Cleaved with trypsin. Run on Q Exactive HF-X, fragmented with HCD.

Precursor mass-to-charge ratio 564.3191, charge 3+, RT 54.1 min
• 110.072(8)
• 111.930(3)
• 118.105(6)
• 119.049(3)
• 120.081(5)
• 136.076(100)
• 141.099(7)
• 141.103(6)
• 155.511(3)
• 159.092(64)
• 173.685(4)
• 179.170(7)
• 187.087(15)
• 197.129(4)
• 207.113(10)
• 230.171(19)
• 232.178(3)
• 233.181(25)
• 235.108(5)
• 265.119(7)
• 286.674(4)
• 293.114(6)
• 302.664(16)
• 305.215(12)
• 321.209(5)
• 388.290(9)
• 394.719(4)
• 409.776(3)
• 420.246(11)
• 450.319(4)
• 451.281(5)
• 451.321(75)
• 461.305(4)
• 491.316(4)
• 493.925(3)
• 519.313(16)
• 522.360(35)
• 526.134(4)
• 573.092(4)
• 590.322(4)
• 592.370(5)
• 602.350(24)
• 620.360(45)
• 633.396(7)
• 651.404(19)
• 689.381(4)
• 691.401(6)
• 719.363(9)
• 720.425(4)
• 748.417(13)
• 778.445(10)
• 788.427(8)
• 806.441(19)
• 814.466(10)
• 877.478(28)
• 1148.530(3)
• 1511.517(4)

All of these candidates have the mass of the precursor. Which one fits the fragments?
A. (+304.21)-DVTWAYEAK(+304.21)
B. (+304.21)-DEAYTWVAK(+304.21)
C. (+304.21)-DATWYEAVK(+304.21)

(+304.21)-DVTWAYEAK(+304.21), candidate A.

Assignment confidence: 0.99
Peaks accounted for: 136.08 is imm. Y; 159.09 is imm. W; 207.11 is AY-CO internal; 235.11 is AY internal; 265.12 is YE-CO internal; 293.11 is YE internal; 305.22 is intact tag; 420.25 is b1; 451.32 is y1; 491.32 is a2; 519.31 is b2; 522.36 is y2; 592.37 is a3; 602.35 is b3-H2O; 620.36 is b3; 633.40 is y3-H2O; 651.40 is y3; 778.45 is a4; 788.43 is b4-H2O; 806.44 is b4; 814.47 is y4; 877.48 is b5